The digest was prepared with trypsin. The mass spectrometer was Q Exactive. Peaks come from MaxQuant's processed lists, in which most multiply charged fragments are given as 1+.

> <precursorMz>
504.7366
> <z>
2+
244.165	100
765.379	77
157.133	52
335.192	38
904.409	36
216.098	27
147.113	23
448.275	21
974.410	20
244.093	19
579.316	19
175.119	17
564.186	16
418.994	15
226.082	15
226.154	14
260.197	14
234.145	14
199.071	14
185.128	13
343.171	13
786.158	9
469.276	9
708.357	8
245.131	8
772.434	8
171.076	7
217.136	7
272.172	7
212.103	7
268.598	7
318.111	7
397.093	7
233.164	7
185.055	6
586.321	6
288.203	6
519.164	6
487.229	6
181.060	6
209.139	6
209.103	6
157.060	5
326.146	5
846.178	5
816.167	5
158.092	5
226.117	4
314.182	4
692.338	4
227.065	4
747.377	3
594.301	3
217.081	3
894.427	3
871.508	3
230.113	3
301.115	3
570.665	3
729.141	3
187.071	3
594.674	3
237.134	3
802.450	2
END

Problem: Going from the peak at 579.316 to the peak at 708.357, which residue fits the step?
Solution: Observed 129.041, residue mass 129.043, matched to glutamate (E).

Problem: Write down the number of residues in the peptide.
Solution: Residues: 9.

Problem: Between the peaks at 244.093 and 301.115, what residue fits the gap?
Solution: Gap 57.022: glycine (G), residue mass 57.021.

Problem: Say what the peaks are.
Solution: 147.113: y1, 216.098: a2, 226.082: b2-H2O, 227.065: b2-NH3, 234.145: y2, 244.093: b2, 301.115: b3, 318.111: internal-GEM, 335.192: y3, 448.275: y4, 579.316: y5, 708.357: y6, 747.377: y7-H2O, 765.379: y7, 894.427: y8

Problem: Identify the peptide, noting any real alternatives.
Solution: NEGEMITSK, 99%